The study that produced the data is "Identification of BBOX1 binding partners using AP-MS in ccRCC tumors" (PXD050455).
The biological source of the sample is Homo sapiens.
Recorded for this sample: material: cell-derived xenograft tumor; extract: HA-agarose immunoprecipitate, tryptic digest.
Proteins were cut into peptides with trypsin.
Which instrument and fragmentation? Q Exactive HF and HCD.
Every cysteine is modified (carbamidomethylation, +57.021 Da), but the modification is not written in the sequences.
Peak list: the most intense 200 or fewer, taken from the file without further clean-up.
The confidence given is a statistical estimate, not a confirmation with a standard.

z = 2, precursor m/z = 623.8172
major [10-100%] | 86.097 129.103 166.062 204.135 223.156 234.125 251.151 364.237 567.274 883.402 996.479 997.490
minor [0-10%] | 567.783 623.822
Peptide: LHLFCEKDGK - 90%
PTMs: only the fixed ones
Chemical formula: C55H87N15O16S
Monoisotopic mass: 1245.6176 Da
Mass error: +1.8 ppm
Bonds covered: 4 of 9
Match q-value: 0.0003
Source protein: E3 ubiquitin-protein ligase TRIM21 (TRIM21, P19474)
Residues: 99-108
Order taken from the database: F4-D8, G9-K10
Assignments: 251.151 (b2), 996.479 (y8), 567.274 (y9(2+)), 204.135 (y2), 997.490 (y8 M+1), 883.402 (y7), 86.097 (immonium L/I), 364.237 (b3), 129.103 (y1-H2O), 223.156 (a2), 623.822 (p(2+))